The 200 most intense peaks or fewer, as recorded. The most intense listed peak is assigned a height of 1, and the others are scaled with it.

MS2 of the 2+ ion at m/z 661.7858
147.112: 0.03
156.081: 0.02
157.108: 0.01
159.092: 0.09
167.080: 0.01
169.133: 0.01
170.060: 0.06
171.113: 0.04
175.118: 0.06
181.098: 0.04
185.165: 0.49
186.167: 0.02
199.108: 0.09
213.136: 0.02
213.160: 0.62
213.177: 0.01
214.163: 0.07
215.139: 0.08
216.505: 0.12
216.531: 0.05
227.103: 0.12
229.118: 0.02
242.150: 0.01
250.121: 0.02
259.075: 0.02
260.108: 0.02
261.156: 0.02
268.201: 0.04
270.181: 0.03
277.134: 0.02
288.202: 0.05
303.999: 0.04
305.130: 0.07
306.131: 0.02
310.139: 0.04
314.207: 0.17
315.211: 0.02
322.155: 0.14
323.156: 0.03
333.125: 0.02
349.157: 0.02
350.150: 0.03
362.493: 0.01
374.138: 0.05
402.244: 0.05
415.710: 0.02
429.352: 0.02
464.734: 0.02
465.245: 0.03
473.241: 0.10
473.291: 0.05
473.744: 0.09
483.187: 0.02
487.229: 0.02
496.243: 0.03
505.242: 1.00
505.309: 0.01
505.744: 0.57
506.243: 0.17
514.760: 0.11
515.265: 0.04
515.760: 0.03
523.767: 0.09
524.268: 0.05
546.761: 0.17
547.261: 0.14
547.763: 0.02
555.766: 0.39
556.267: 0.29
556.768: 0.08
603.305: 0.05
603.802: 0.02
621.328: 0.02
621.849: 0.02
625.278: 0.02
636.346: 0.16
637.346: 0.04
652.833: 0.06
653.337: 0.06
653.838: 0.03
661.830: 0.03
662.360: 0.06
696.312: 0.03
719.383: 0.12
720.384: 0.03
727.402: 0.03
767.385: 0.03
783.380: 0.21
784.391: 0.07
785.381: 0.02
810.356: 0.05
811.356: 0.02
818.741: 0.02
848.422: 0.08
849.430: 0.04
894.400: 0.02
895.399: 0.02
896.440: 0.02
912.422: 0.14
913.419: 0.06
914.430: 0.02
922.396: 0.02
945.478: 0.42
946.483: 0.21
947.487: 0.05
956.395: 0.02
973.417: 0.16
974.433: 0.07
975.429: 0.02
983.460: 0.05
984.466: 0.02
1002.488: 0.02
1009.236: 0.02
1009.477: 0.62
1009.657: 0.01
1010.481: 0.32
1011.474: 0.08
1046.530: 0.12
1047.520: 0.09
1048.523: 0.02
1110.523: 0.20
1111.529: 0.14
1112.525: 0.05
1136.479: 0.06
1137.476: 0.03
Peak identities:
147.112	y1 +K
261.156	y2 +N
465.245	y4 +GF
625.278	y5 +C[Carbamidomethyl]
696.312	y6 +A
810.356	y7 +N
973.417	y8 +Y
1136.479	y9 +Y
350.150	b2 +WY
956.395	y8-NH3
322.155	a2
159.092	imm. W
323.156	a2 13C
811.356	y7 13C
1137.476	y9 13C
Proposed peptide: WYYNAC[Carbamidomethyl]GFNK (confidence 90%)
Formula: C62H79N15O16S; Calculated monoisotopic mass: 1321.5550 Da; Intensity explained: 7%; Bonds covered: 8 of 9; Taxon: Danio rerio

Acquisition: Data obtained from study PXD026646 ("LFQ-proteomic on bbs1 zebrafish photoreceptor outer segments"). The sample was obtained from Danio rerio. Sample conditions: material: photoreceptor outer segments (retina); genotype: bbs1 knockout; time: adult, 5 months; extract: sucrose gradient enriched outer segments. Protease for the digest: trypsin. Fragmentation by HCD; spectra measured on Q Exactive HF.